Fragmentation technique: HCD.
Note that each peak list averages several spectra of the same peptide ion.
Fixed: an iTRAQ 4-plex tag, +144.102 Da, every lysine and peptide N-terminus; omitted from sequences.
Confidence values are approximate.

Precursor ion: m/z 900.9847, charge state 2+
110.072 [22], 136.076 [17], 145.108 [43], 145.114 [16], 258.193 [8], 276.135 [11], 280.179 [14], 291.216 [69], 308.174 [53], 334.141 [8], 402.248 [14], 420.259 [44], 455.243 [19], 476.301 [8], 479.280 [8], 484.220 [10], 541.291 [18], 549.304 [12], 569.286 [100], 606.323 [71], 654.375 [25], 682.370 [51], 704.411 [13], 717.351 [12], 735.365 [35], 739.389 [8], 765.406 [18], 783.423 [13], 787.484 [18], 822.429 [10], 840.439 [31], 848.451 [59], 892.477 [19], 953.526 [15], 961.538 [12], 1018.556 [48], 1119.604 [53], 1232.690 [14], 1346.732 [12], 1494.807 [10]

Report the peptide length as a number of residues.
Its length is 13 residues.

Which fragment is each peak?
291.216 y(1), 420.259 y(2), 549.304 y(3), 606.323 y(4), 735.365 y(5), 848.451 y(6), 961.538 y(7), 1018.556 y(8), 1119.604 y(9), 1232.690 y(10), 1346.732 y(11), 308.174 b(1), 455.243 b(2), 569.286 b(3), 682.370 b(4), 783.423 b(5), 840.439 b(6), 953.526 b(7), 402.248 y(2)-H2O, 717.351 y(5)-H2O, 765.406 b(5)-H2O, 822.429 b(6)-H2O, 280.179 a(1), 541.291 a(3), 654.375 a(4), 892.477 precursor-NH3^2, 136.076 imm(Y), 145.108 whole tag

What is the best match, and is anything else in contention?
YFNLTGILEGEEK, probability 0.99

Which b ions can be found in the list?
b1, b2, b3, b4, b5, b6 and b7.